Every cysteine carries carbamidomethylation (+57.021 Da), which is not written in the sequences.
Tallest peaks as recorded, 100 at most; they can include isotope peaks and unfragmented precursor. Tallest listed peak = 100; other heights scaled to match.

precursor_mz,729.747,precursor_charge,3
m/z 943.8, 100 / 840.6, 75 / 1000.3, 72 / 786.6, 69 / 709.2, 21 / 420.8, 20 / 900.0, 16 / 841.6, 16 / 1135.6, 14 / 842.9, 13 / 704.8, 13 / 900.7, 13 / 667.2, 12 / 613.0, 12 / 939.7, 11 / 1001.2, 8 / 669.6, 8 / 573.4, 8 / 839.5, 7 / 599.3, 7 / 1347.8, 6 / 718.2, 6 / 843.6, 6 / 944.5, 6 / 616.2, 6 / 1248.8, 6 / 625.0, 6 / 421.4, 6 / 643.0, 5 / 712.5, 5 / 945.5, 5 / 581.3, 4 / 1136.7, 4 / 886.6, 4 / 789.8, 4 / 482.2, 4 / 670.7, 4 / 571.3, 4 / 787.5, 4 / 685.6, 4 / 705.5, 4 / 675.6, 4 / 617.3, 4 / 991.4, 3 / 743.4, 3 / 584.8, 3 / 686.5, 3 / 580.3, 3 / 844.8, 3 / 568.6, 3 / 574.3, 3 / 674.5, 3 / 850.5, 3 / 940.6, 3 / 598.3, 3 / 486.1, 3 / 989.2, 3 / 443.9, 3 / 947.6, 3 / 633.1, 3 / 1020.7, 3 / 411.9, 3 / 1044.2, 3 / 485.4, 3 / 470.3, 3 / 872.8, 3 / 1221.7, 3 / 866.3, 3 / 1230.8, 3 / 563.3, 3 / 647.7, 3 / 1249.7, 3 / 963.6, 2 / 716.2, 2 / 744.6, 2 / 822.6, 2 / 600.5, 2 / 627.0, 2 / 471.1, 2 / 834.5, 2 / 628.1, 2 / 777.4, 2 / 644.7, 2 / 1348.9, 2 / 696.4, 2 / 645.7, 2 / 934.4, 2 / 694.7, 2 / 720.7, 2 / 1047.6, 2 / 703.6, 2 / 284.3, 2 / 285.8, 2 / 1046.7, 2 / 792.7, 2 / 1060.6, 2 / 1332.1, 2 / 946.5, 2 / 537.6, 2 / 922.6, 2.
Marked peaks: y5 (573.4), y8 (840.6), y8++ (420.8), y9 (939.7), y12++ (613.0), y14++ (704.8), y15++ (786.6), y16++ (842.9), y17++ (900.0), y18++ (943.8), y19++ (1000.3), y19+++ (667.2), b8 (850.5), b9 (963.6), b11 (1135.6), b12 (1248.8), b13 (1347.8), b6-H2O (598.3), b6-NH3 (599.3), y5 13C (574.3), b6-NH3 13C (600.5), y8 13C (841.6), y9 13C (940.6), b11 13C (1136.7), b12 13C (1249.7), b13 13C (1348.9)
Proposed sequence: TSISNIYAIGDIVPGLPLAHK[Label:13C(6)15N(2)] [very strong]
Modifications: a heavy SILAC label on K21
Molecular formula: C94[13C]6H163N23[15N]2O29
Intensity explained: 65%
Bonds covered: 12 of 20
Residues whose order the peaks leave open: T1-S2, G10-D11, P14-L16, P17-K21

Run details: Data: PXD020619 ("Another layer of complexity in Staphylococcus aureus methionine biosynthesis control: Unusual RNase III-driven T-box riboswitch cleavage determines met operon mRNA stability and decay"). Organism of origin: Staphylococcus aureus subsp. aureus str. Newman. Digestion of the proteins employed trypsin. How were the ions fragmented? By CID. The fragment scans are low resolution (about ±0.5 m/z).